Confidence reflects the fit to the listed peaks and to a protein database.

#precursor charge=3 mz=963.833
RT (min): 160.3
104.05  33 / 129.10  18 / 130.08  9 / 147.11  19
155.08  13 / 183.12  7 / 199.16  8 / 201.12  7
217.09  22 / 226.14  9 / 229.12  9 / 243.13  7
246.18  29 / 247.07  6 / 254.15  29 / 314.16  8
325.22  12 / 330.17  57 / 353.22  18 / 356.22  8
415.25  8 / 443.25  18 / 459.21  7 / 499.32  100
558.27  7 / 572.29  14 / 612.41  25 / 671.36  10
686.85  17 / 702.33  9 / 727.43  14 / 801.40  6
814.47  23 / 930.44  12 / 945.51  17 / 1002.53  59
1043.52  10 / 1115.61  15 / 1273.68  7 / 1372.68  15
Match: TDLIEVDKETLDMLSALGMSDLPGVVK - 0.99
PTMs: none | Elemental formula: C125H213N29O44S2 | Matched intensity: 83% | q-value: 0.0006 | Taxon: Solanum tuberosum | Neutral mass: 2888.477 Da | Residues whose order the peaks leave open: T1-L3, D7-E9, T10-D12, M13-L14, S15-A16, P23-V25
Fragment matches: {"y5": 499.32, "y10": 1002.53, "b3": 330.17, "M immonium": 104.05, "y2": 246.18, "internal PGV": 254.15, "y6": 612.41, "y8": 814.47, "y1": 147.11, "y1-H2O": 129.10, "b4": 443.25, "internal PGVV": 353.22, "y9": 945.51, "b12++": 686.85, "b12": 1372.68, "y11": 1115.61, "y7": 727.43, "b5": 572.29, "internal PG": 155.08, "b6": 671.36, "b9": 1043.52, "y1-NH3": 130.08, "a4": 415.25, "internal LIE": 356.22, "y13": 1273.68, "internal IE": 243.13, "internal ETLD": 459.21}

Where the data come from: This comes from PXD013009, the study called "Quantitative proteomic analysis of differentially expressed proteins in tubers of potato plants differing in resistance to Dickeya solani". Species of origin: Solanum tuberosum. Conditions of this sample: material: tuber tissue. The enzyme used for digestion was trypsin. Spectra were acquired on Q Exactive.